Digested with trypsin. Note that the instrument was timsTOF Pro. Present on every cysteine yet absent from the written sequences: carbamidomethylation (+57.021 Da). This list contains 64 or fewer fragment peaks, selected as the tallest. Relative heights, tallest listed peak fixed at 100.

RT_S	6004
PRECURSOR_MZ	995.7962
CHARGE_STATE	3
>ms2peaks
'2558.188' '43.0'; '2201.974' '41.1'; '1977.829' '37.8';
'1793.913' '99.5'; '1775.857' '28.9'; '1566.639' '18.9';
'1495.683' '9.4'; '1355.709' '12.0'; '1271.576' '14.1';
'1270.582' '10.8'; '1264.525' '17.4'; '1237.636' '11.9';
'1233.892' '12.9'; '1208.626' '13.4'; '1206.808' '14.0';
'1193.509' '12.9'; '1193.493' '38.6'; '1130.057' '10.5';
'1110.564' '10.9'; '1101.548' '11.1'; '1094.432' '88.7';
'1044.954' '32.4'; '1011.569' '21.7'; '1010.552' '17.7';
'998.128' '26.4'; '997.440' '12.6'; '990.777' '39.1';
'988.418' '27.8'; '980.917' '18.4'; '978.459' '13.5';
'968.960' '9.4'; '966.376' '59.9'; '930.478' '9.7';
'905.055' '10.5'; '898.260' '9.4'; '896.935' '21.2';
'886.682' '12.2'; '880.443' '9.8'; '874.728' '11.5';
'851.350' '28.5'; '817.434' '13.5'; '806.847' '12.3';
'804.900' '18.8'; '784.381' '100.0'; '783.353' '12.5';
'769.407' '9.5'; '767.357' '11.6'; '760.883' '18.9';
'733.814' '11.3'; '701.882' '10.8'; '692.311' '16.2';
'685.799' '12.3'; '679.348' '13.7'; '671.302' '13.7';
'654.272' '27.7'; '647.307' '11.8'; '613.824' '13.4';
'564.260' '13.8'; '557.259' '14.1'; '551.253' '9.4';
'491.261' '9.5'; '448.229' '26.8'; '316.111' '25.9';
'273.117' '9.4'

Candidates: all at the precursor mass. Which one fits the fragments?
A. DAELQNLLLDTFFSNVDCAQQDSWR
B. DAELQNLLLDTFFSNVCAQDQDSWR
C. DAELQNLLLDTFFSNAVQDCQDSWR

Best fit: C

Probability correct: 0.99
Marked peaks: y3 at 448.229; y6 at 851.350; y7 at 966.376; y8 at 1094.432; y9 at 1193.493; y10 at 1264.525; y13++ at 806.847; y16++ at 988.418; y17++ at 1044.954; y18 at 2201.974; b3 at 316.111; b5 at 557.259; b6 at 671.302; b7 at 784.381; b9 at 1010.552; y21-NH3++ at 1270.582; b6-NH3 at 654.272; b7-NH3 at 767.357; b8-NH3 at 880.443; b11-H2O at 1208.626; b12-H2O at 1355.709; b16-NH3 at 1775.857; SNA internal at 273.117